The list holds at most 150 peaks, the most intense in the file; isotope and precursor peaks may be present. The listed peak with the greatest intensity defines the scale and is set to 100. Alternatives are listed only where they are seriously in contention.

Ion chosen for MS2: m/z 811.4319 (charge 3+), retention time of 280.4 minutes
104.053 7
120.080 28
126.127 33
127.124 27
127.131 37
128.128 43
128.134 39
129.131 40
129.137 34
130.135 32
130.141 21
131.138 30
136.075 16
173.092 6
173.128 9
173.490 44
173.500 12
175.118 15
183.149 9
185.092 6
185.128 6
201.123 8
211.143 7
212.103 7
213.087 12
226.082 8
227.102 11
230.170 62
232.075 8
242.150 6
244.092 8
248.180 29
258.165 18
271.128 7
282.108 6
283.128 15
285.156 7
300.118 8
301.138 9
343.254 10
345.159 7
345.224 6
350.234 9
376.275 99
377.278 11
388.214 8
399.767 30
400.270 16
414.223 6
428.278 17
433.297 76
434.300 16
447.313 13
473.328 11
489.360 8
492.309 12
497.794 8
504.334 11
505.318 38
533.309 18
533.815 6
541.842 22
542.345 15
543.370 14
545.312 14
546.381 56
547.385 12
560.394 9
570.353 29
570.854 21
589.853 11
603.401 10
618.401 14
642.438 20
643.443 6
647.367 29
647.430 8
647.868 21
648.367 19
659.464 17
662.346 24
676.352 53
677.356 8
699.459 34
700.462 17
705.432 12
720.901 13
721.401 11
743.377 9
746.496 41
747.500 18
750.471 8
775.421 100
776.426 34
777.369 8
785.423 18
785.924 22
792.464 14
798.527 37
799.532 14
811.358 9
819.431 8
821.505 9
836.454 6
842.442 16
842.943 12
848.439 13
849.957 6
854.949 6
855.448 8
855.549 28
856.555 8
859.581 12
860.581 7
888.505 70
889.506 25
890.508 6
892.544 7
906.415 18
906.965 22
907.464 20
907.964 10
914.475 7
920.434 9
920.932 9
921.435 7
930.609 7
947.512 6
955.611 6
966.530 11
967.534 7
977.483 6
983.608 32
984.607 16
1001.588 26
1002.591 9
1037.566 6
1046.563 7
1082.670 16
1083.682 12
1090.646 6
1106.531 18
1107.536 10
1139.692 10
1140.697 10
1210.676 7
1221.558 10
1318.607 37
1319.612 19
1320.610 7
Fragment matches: 175.12 y1 | 345.22 y3 | 533.31 y5 | 662.35 y6 | 777.37 y7 | 906.42 y8 | 1106.53 y10 | 1221.56 y11 | 1318.61 y12 | 545.31 b3 | 676.35 b4 | 775.42 b5 | 888.51 b6 | 1001.59 b7 | 282.11 int(PDS-H2O) | 300.12 int(PDS) | 104.05 Imm-M | 230.17 whole tag | 126.13 reporter ion | 127.12 reporter ion | 127.13 reporter ion | 128.13 reporter ion | 128.13 reporter ion | 129.13 reporter ion | 129.14 reporter ion | 130.14 reporter ion | 130.14 reporter ion | 131.14 reporter ion | 677.36 b4+i | 776.43 b5+i | 889.51 b6+i | 890.51 b6+2i | 1002.59 b7+i | 1107.54 y10+i | 1319.61 y12+i | 1320.61 y12+2i
Assignment: (+229.16)-DLSMVILLPDSIEDESTGLR
Confidence: 98%
Monoisotopic mass: 2431.2719 Da; Error: +0.8 ppm; Share of listed intensity explained: 36%; Cleavages seen: 14 of 19; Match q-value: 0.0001; Neutral mass: 2431.274 Da; Order not fixed by the main ion series: D1-S3, S11-I12, S16-T17, G18-L19

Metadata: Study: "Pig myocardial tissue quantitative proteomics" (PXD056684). Source organism: Sus scrofa domesticus. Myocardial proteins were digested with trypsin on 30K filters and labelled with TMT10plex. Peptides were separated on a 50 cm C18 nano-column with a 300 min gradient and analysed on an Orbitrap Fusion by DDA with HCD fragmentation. Sample details: strain: Large White; material: myocardial tissue. Digestion was done with trypsin. Which instrument and fragmentation? Orbitrap Fusion and HCD.